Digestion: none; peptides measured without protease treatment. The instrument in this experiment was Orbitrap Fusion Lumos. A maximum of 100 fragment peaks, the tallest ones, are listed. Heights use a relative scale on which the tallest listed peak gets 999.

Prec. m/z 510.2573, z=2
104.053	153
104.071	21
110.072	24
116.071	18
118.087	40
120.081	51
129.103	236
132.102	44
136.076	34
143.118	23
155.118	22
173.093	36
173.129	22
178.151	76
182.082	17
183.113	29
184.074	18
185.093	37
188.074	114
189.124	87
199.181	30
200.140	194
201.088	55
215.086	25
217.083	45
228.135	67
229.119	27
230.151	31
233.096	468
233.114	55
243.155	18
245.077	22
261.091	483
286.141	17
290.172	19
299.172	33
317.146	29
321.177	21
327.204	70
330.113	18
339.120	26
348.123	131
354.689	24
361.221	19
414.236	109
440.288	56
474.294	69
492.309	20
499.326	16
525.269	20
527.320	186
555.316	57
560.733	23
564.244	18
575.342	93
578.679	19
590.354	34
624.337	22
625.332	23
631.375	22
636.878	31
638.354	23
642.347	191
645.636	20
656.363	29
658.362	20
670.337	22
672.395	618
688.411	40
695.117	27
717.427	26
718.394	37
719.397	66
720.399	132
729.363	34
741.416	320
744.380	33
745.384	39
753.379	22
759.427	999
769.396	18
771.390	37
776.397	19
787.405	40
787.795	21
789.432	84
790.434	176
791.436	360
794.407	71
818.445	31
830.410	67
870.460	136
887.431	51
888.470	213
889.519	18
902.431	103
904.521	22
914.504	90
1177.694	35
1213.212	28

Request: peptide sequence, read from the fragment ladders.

The precursor ion (m/z 510.2573, charge 2+) has a neutral mass of 1018.500 Da.

y series from the C-terminal end, starting value H2O + H+ (19.018):
y1 118.087: +99.069 = V
y2 233.114: +115.027 = D
y4 474.294: +241.180 = perhaps K + L/I (order unknown)
y5 575.342: +101.048 = T
y6 672.395: +97.053 = P
y7 759.427: +87.032 = S
y8 888.470: +129.043 = E
Between the last y ion and the whole peptide (MH+): 131.04 = M

b-ion ladder, read starting at the N-terminus, from a single proton (1.007):
b2 261.091: +260.084 = perhaps E + M (order unknown)
b3 348.123: +87.032 = S
b? 787.405: +439.282 = a gap, not read here
b? 902.431: +115.026 = D
Remainder from the last b ion to MH+ minus water: 99.07 = V

Reading, N- to C-terminus: MESPT[241.180 Da]DV (unresolved stretches are given as masses).

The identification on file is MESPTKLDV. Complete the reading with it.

- KL: calculated 241.179, observed 241.180
The whole peptide comes to 1018.500 Da, against 1018.500 measured.

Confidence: near certain
Labelled peaks: y_1 118.087 | y_2 233.114 | y_4 474.294 | y_5 575.342 | y_6 672.395 | y_7 759.427 | y_8 888.470 | b_2 261.091 | b_3 348.123 | b_7 787.405 | b_8 902.431 | y_7-H2O 741.416 | y_8-H2O 870.460 | b_3-H2O 330.113 | b_7-H2O 769.396 | a_2 233.096 | internal SP 185.093 | internal ES 217.083 | internal LD 229.119 | internal TK 230.151 | internal SPT 286.141 | internal PTK 327.204 | internal SPTK 414.236 | internal PTKL 440.288 | internal PTKLD 555.316 | imm M 104.053